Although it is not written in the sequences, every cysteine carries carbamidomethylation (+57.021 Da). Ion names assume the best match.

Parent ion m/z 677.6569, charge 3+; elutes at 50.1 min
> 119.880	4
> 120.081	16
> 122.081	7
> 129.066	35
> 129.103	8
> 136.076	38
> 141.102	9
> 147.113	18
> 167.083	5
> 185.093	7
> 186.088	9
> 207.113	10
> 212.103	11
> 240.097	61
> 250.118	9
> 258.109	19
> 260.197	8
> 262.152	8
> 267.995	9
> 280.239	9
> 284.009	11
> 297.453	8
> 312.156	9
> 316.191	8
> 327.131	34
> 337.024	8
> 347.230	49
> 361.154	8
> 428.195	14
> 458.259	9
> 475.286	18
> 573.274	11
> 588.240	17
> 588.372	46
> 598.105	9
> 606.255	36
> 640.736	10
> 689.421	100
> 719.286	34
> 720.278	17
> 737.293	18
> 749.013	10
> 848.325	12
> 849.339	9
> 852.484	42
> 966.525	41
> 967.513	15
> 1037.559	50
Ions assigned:
ion	m/z
y1	147.113
y2	260.197
y3	347.230
y4	475.286
y5	588.372
y6	689.421
y7	852.484
y8	966.525
y9	1037.559
b2	258.109
b5	606.255
b6	737.293
y1-H2O	129.103
y4-NH3	458.259
b2-H2O	240.097
b3-H2O	327.131
b5-H2O	588.240
b6-H2O	719.286
b7-H2O	848.325
int(AN)	186.088
immonium F	120.081
immonium Y	136.076
Call: Q[Deamidated]QSFNMEQANYTIQSLK (60%) or QQ[Deamidated]SFNMEQANYTIQSLK (25%) or QQSFN[Deamidated]MEQANYTIQSLK (15%)
Protein's organism: Homo sapiens
Observed mass: 2029.949 Da

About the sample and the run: The biological material was derived from Homo sapiens. How were the ions fragmented? By HCD.